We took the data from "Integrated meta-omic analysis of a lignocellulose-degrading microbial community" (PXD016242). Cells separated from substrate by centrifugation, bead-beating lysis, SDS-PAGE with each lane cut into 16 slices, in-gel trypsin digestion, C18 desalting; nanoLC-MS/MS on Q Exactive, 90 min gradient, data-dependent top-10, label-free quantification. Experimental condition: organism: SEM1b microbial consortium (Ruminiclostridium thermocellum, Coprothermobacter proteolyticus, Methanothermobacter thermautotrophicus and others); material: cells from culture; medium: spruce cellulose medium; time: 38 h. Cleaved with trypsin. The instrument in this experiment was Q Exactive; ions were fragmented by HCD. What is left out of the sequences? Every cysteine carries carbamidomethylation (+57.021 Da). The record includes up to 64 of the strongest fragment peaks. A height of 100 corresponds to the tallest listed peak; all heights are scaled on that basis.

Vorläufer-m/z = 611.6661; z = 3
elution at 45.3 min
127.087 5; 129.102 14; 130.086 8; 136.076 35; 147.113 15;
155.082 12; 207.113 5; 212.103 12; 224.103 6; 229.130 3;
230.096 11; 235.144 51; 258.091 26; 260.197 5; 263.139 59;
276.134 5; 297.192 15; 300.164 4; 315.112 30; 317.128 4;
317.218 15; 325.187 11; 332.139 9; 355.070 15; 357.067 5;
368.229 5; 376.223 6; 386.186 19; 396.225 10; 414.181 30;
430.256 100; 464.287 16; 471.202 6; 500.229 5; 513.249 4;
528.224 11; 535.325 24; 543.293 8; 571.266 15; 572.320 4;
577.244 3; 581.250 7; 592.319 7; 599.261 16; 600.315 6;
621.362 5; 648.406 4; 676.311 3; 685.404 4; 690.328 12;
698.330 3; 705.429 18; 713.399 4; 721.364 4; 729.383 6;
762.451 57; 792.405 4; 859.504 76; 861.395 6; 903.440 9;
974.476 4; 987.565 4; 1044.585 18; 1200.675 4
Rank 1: VYIPCGVGGAPGGIAFGLK
Assignment confidence: firm, 99%
Modifications: only the fixed ones; Formula: C85H133N21O22S; Cleavages seen: 16 of 18; Protein's organism: Coprothermobacter proteolyticus; Measured neutral mass: 1831.976 Da
Ions assigned: 127.087 internal PG-CO; 129.102 y1-H2O; 130.086 y1-NH3; 136.076 Imm-Y; 147.113 y1; 155.082 internal PG; 212.103 internal PGG; 230.096 internal PC-CO; 235.144 a2; 258.091 internal PC; 260.197 y2; 263.139 b2; 276.134 internal AFG; 315.112 internal PCG; 317.128 internal CGV; 317.218 y3; 325.187 internal PGGI; 376.223 b3; 396.225 internal PGGIA; 414.181 internal PCGV; 430.256 y9(2+); 464.287 y4; 471.202 internal PCGVG; 528.224 internal PCGVGG; 535.325 y5; 543.293 internal PGGIAF; 648.406 y6; 690.328 b6; 705.429 y7; 729.383 y16(2+); 762.451 y8; 859.504 y9; 903.440 b9; 974.476 b10; 987.565 y11; 1044.585 y12; 1200.675 y14